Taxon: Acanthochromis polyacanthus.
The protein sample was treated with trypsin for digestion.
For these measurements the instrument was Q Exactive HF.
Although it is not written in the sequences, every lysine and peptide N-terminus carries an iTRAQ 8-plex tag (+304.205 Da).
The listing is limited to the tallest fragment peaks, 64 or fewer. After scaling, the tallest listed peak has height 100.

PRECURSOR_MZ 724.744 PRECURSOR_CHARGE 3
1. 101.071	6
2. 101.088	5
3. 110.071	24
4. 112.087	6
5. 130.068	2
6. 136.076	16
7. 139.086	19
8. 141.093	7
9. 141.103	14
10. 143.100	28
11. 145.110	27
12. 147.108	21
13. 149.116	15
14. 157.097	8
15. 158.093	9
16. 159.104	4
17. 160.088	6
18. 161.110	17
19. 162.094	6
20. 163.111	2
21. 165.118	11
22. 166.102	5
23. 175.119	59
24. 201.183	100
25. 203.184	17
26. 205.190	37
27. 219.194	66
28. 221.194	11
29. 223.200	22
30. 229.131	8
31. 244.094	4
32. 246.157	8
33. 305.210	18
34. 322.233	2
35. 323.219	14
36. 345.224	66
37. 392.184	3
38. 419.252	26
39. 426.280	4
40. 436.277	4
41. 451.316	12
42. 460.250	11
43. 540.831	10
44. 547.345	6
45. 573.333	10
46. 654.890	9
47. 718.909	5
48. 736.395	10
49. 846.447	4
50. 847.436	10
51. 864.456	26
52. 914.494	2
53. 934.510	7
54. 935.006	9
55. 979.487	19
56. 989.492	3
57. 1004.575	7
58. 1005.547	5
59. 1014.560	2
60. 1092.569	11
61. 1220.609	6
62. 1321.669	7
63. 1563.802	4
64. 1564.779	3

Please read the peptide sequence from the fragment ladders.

Precursor neutral mass is 2171.210 Da (m/z 724.744, charge state 3+).

y series from the C-terminal end, starting value H2O + H+ (19.018):
y1 175.119: +156.101 = R
y2 246.157: +71.038 = A
y3 345.224: +99.067 = V
y4 460.250: +115.026 = D
y5 573.333: +113.083 = L/I
y6 736.395: +163.062 = Y
y7 864.456: +128.061 = Q
y8 979.487: +115.031 = D
y9 1092.569: +113.082 = L/I
y10 1220.609: +128.040 = Q
y11 1321.669: +101.060 = T
Step from the final y ion to the whole peptide (MH+): 850.55 = a gap, perhaps K(+304.21) + N, after taking off the terminal +304.21

From these steps alone: <gap 850.55>TQLDQYLDVAR. Any L could be I.

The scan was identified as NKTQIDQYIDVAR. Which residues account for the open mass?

Gap 850.55 -> [iTRAQ8plex]-NK[iTRAQ8plex] (850.549)
Calculated mass 2171.216 Da; observed 2171.210 Da.

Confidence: almost certain
Peak assignments: 101.071 is imm Q; 112.087 is imm R-NH3; 136.076 is imm Y; 158.093 is y(1)-NH3; 175.119 is y(1); 229.131 is y(2)-NH3; 246.157 is y(2); 305.210 is whole tag; 345.224 is y(3); 419.252 is b(1); 426.280 is b(2)(2+); 460.250 is y(4); 540.831 is b(4)(2+); 573.333 is y(5); 654.890 is b(6)(2+); 718.909 is b(7)(2+); 736.395 is y(6); 846.447 is y(7)-H2O; 847.436 is y(7)-NH3; 864.456 is y(7); 914.494 is b(10)(2+); 979.487 is y(8); 1092.569 is y(9); 1220.609 is y(10); 1321.669 is y(11)